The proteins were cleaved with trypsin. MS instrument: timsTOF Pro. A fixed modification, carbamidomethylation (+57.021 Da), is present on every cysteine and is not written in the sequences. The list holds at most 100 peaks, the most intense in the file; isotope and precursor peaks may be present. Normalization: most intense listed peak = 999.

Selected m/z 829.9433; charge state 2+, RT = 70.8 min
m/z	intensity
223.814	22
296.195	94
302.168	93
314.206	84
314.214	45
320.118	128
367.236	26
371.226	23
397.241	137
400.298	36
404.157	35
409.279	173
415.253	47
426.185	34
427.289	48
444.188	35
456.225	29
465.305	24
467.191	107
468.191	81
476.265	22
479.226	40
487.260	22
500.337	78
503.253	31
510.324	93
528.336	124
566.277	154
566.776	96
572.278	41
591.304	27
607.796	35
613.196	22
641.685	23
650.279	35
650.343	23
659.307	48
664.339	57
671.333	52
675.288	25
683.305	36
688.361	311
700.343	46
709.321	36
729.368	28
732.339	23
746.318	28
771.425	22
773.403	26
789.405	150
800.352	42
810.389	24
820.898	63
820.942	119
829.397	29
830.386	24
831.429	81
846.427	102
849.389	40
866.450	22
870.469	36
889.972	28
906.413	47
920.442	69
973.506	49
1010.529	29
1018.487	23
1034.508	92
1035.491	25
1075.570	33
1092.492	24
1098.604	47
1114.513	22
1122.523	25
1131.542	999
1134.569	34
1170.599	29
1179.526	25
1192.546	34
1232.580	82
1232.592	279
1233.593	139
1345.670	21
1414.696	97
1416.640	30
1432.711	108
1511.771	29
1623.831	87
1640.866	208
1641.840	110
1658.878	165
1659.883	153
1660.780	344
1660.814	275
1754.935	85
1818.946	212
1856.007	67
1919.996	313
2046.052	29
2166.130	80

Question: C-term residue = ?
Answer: Arginine, symbol R.

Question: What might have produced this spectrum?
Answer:
1. ILSLTPNMTPLSESR	0.99

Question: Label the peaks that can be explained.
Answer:
- 296.195: b3-H2O
- 302.168: int. SLT
- 314.206: b3
- 409.279: b4-H2O
- 415.253: int. LSLT
- 427.289: b4
- 444.188: int. TPNM
- 510.324: b5-H2O
- 528.336: b5
- 566.277: y10²⁺
- 566.776: y10²⁺ iso1
- 591.304: y5
- 607.796: y11-H2O²⁺
- 664.339: y12-H2O²⁺
- 671.333: y6-NH3
- 688.361: y6
- 773.403: y14²⁺
- 789.405: y7
- 820.942: precursor-H2O²⁺
- 870.469: b8
- 920.442: y8
- 1034.508: y9
- 1114.513: y10-NH3
- 1131.542: y10
- 1232.592: y11
- 1233.593: y11 iso1
- 1345.670: y12
- 1414.696: y13-H2O
- 1432.711: y13
- 1658.878: precursor
- 1659.883: precursor iso1

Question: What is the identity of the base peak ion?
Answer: That's y10 at m/z 1131.542, in other words the last 10 residues (PNMTPLSESR), charge 1+.